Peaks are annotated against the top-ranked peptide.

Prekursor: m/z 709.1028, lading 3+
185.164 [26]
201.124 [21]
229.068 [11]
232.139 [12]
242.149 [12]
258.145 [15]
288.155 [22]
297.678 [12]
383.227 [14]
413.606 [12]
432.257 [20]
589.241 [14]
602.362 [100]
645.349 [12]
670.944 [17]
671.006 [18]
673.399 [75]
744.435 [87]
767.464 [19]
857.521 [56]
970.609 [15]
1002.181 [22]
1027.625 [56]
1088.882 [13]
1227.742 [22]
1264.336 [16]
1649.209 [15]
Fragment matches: {"y2": 232.139, "y4": 432.257, "y6": 602.362, "y7": 673.399, "y8": 744.435, "y9": 857.521, "y10": 970.609, "y11": 1027.625, "y13": 1227.742, "b2": 201.124, "b3": 288.155, "b4-H2O": 383.227, "b8-H2O": 767.464, "int. AGI": 242.149, "int. SIG": 258.145}
Putative peptide: TVSLVATLLSIGLIAAGIVTGR (0.99)
Molecular formula: C96H173N25O28
Calculated monoisotopic mass: 2124.2882 Da
Matched intensity: 75%
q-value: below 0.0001
Protein: YfhO family protein (CT2205, Q8KAF7)
Measured neutral mass: 2124.287 Da
Residues whose order the peaks leave open: T1-V2, L4-L9, S10-I11, G17-I18, V19-T20, G21-R22

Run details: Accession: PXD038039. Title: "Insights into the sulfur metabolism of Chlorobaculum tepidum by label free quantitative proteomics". Species: Chlorobaculum tepidum TLS. Recorded for this sample: material: whole cell lysate; time: 20 hours post incubation. Digested with trypsin. Fragmentation was carried out by HCD.